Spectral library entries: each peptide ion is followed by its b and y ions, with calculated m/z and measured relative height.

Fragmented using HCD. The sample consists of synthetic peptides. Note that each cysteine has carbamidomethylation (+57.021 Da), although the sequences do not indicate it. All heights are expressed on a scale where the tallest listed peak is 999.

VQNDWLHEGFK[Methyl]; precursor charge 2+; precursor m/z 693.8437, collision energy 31
[161.128,100] [y1+]
[228.134,420] [b2+]
[308.197,40] [y2+]
[365.218,270] [y3+]
[457.204,70] [b4+]
[465.745,40] [y7++]
[494.261,250] [y4+]
[580.280,210] [y9++]
[631.320,569] [y5+]
[644.309,150] [y10++]
[744.404,400] [y6+]
[930.483,400] [y7+]
[1045.510,230] [y8+]
[1159.553,999] [y9+]

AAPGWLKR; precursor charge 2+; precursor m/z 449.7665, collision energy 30
[143.081,50] [b2+]
[175.119,50] [y1+]
[301.692,30] [y4++]
[303.214,20] [y2+]
[330.203,40] [y5++]
[378.729,999] [y6++]
[414.248,50] [y7++]
[416.298,50] [y3+]
[602.377,70] [y4+]
[659.399,190] [y5+]
[756.452,180] [y6+]

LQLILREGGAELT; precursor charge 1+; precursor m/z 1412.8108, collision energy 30
[242.150,280] [b2+]
[355.234,519] [b3+]
[468.318,250] [b4+]
[737.503,290] [b6+]
[866.546,260] [b7+]
[1051.626,120] [b10+]
[1180.668,999] [b11+]
[1293.753,390] [b12+]

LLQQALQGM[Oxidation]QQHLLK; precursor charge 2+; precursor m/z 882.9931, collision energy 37
[147.113,500] [y1+]
[227.175,914] [b2+]
[260.197,573] [y2+]
[355.234,779] [b3+]
[373.281,353] [y3+]
[483.293,280] [b4+]
[510.340,999] [y4+]
[554.330,487] [b5+]
[638.398,268] [y5+]
[667.414,110] [b6+]
[766.457,207] [y6+]
[913.492,110] [y7+]
[970.514,695] [y8+]
[999.529,61] [b9+]
[1098.572,280] [y9+]
[1211.656,378] [y10+]
[1282.694,366] [y11+]
[1410.752,73] [y12+]

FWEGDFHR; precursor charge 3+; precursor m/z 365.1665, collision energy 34
[156.593,300] [y2++]
[175.119,999] [y1+]
[230.127,400] [y3++]
[287.640,90] [y4++]
[312.178,819] [y2+]
[316.151,70] [y5++]
[334.155,30] [b2+]
[459.246,759] [y3+]
[574.273,170] [y4+]
[631.295,609] [y5+]
[760.337,370] [y6+]

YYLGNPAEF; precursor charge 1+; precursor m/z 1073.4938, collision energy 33
[166.086,30] [y1+]
[295.129,150] [y2+]
[327.134,400] [b2+]
[366.166,70] [y3+]
[440.218,70] [b3+]
[463.219,999] [y4+]
[497.239,60] [b4+]
[577.262,50] [y5+]
[611.282,120] [b5+]
[708.335,20] [b6+]
[747.367,20] [y7+]
[779.372,30] [b7+]
[908.415,30] [b8+]

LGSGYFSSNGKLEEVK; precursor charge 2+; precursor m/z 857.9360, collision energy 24
[147.113,400] [y1+]
[246.181,599] [y2+]
[375.224,400] [y3+]
[478.230,200] [b5+]
[504.266,200] [y4+]
[617.350,200] [y5+]
[625.298,200] [b6+]
[700.856,200] [y12++]
[729.367,400] [y13++]
[735.349,200] [b14++]
[772.883,799] [y14++]
[784.883,200] [b15++]
[801.394,799] [y15++]
[916.510,200] [y8+]
[1003.542,400] [y9+]
[1090.574,999] [y10+]
[1237.642,799] [y11+]